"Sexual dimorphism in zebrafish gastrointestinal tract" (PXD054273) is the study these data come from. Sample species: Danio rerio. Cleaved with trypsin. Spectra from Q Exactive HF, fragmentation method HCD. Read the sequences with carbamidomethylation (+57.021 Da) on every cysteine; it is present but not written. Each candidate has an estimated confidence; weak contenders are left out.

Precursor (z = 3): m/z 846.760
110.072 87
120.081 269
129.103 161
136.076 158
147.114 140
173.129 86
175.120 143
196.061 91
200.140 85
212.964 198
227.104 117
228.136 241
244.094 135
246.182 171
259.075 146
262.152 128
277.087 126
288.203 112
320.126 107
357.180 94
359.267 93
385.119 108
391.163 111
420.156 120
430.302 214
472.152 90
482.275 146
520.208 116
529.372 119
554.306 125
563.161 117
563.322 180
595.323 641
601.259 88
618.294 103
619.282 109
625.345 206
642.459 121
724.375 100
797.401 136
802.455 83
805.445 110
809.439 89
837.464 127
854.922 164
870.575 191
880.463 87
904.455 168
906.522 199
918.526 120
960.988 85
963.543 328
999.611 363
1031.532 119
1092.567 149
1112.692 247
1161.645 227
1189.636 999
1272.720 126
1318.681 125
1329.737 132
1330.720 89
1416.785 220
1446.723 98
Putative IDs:
#1 LNENFLVDFGAEPEGPALAHELR: almost certain
Monoisotopic mass: 2537.2551 Da
Matched intensity: 49%
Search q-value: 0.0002
Source protein: Methanethiol oxidase (selenbp1, Q6PHD9)
Matched peaks: {"110.072": "immonium H", "120.081": "immonium F", "175.120": "y1", "200.140": "a2", "227.104": "internal EP", "228.136": "b2", "244.094": "internal NE", "288.203": "y2", "320.126": "internal DFG", "357.180": "b3", "391.163": "internal ENF", "482.275": "y9++", "554.306": "y4", "595.323": "y11++", "601.259": "b5-NH3", "618.294": "b5", "625.345": "y5", "797.401": "y15++", "854.922": "y16++", "904.455": "y17++", "906.522": "y8", "960.988": "y18++", "963.543": "y9", "1189.636": "y11", "1318.681": "y12", "1446.723": "y14"}